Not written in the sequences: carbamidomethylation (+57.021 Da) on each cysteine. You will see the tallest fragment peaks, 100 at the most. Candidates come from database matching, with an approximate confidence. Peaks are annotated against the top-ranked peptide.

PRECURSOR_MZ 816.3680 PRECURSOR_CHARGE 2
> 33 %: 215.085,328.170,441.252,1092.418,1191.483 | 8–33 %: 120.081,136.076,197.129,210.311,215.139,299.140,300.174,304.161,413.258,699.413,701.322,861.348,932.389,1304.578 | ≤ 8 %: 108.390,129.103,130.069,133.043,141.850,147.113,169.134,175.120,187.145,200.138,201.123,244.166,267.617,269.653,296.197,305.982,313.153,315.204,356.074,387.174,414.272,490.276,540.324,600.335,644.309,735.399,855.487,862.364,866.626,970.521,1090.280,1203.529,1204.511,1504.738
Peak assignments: 175.120 y1 +R, 304.161 y2 +E, 644.309 y5 +PNE, 701.322 y6 +G, 861.348 y7 +C, 932.389 y8 +A, 1092.418 y9 +C, 1191.483 y10 +V, 1304.578 y11 +L, 215.085 b2 +[Delta:H(2)C(2)]-MG, 328.170 b3 +L, 441.252 b4 +L, 540.324 b5 +V, 130.069 a1, 300.174 a3, 413.258 a4, 133.043 imm(C(cam))
Interpretation: [Delta:H(2)C(2)]-MGLLVCACGPNEER - 85%
Modifications: an acetaldehyde adduct on the N-terminus
Monoisotopic mass: 1630.7266 Da
Precursor mass error: -3.1 ppm
Share of listed intensity explained: 67%
Bond coverage: 10 of 13
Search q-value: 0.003
Source protein: Electron transfer protein (prdC, Q17ZZ2)
Position in protein: 318-331
Observed mass: 1630.721 Da
Residues whose order the peaks leave open: M1-G2, P10-E12

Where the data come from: Species sampled: Clostridioides difficile 630. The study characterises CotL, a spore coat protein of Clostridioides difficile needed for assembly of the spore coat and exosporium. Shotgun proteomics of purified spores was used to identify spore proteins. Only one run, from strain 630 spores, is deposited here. Conditions of this sample: strain: 630; material: spores; extract: total spore proteins, urea 8 M. Proteins were proteolysed with trypsin. Spectra from Q Exactive HF, fragmentation method HCD.